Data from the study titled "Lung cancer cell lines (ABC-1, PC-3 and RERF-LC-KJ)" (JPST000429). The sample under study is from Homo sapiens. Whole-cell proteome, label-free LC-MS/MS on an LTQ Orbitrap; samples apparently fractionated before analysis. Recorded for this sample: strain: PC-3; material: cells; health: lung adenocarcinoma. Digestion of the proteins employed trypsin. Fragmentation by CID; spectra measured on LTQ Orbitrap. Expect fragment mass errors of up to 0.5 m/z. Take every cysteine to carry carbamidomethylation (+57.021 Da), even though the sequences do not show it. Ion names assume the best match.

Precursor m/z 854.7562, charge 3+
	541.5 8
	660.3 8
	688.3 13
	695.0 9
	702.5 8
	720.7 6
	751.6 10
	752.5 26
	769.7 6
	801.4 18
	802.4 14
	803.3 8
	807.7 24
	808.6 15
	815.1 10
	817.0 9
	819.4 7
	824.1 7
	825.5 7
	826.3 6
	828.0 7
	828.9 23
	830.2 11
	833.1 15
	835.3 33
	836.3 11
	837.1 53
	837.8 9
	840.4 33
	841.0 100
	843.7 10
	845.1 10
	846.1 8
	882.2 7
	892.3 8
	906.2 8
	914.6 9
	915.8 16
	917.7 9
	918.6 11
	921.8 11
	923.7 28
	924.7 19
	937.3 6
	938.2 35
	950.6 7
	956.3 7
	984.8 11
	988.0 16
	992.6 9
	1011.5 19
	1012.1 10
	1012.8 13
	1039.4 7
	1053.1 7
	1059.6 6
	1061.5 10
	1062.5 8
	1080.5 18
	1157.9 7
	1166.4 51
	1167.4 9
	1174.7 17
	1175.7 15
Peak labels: 1059.6 y(9), 1174.7 y(10), 751.6 y(13)^2, 938.2 y(16)^2, 1011.5 y(17)^2, 1080.5 y(18)^2, 807.7 y(20)^3, 541.5 b(4), 688.3 b(5), 801.4 b(6), 914.6 b(7), 1061.5 b(8), 906.2 b(15)^2, 1166.4 b(19)^2, 840.4 b(14)-H2O^2, 752.5 y(6) or b(12)^2
Candidate: (+43.01)-VNFHFILFNNVDGHLYELDGR
Conf.: 75%
Alternatives: none of these - 25%